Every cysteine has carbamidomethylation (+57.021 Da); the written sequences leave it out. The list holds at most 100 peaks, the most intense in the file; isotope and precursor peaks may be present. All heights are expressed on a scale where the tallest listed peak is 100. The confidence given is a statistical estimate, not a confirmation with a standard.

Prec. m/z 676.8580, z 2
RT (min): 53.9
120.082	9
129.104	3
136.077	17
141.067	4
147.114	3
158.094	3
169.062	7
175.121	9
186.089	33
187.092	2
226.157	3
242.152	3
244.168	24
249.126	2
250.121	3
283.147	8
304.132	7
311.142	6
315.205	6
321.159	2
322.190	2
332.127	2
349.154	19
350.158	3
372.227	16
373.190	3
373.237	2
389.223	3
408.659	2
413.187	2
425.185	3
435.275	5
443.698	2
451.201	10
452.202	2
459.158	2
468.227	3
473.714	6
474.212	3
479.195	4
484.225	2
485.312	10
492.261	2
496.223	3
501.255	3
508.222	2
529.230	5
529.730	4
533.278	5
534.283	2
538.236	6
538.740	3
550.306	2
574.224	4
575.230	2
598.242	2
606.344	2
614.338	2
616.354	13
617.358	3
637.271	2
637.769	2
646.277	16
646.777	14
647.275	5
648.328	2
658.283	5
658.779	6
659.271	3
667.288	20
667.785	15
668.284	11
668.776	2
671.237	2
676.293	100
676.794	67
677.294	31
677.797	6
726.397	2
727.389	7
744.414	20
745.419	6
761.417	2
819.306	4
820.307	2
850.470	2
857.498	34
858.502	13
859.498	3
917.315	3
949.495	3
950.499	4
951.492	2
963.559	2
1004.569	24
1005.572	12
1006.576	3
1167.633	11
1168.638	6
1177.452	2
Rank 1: ANYFLQMIGAPK (confidence 0.99)
Cleavages seen: 10 of 11
Precursor neutral mass: 1351.701 Da
Order not fixed by the main ion series: A1-N2
Fragment assignments: 120.082 Imm-F, 129.104 y1-H2O, 136.077 Imm-Y, 147.114 y1, 158.094 a2, 169.062 b2-NH3, 186.089 b2, 187.092 b2+i, 226.157 y2-H2O, 242.152 int(LQ), 244.168 y2, 283.147 int(YF-CO), 311.142 int(YF), 315.205 y3, 321.159 a3, 332.127 b3-NH3, 349.154 b3, 350.158 b3+i, 372.227 y4, 389.223 int(FLQ), 425.185 int(NYF), 468.227 a4, 479.195 b4-NH3, 485.312 y5, 496.223 b4, 616.354 y6, 617.358 y6+i, 727.389 y7-NH3, 744.414 y7, 745.419 y7+i, 857.498 y8, 858.502 y8+i, 859.498 y8+2i, 1004.569 y9, 1005.572 y9+i, 1006.576 y9+2i, 1167.633 y10, 1168.638 y10+i

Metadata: organism=Homo sapiens. Frag. method: HCD.